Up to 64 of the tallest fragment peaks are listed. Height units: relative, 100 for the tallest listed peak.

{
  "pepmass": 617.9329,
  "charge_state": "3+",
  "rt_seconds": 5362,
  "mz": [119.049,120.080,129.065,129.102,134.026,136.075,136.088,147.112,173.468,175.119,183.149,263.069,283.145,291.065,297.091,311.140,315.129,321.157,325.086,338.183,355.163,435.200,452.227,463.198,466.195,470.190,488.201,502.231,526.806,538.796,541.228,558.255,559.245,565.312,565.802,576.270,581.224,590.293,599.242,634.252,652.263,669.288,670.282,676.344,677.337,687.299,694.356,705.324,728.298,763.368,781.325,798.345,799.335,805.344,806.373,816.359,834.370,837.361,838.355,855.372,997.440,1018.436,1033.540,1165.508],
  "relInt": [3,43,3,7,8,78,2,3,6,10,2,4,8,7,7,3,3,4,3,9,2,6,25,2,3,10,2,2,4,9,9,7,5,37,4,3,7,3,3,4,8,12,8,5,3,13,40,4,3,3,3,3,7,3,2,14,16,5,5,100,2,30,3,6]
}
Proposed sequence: EDKDAQFYC[+58.0055]ELNYR [near certain, 99%]
Molecular formula: C80H114N20O29S
Calculated monoisotopic mass: 1850.7781 Da
Error: -0.7 ppm
From protein: Cell surface glycoprotein MUC18 (MCAM, P43121)
Order not shown by the fragments: E1-D4
Peaks accounted for:
imm. F: 120.080
imm. Y: 136.075
y1: 175.119
C[+58.0055]E-CO internal: 263.069
FY-CO internal: 283.145
C[+58.0055]E internal: 291.065
YC[+58.0055]-CO internal: 297.091
FY internal: 311.140
y2-NH3: 321.157
YC[+58.0055] internal: 325.086
y2: 338.183
b3-H2O: 355.163
y3-NH3: 435.200
y3: 452.227
b4-H2O: 470.190
b4: 488.201
b5-H2O: 541.228
b5: 559.245
y4: 565.312
b6-H2O: 669.288
y5-H2O: 676.344
y5-NH3: 677.337
b6: 687.299
y5: 694.356
a7: 806.373
b7-H2O: 816.359
b7: 834.370
y6-H2O: 837.361
y6-NH3: 838.355
y6: 855.372
b8: 997.440
y7: 1018.436
y8: 1165.508

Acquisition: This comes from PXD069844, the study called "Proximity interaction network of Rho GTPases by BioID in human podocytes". The sample is from Homo sapiens. Recorded for this sample: material: immortalized podocytes, streptavidin pulldown; treatment: BioID bait Rac1; genotype: nucleotide-free mutant. The sample was digested using trypsin. Spectrometer: Orbitrap Fusion.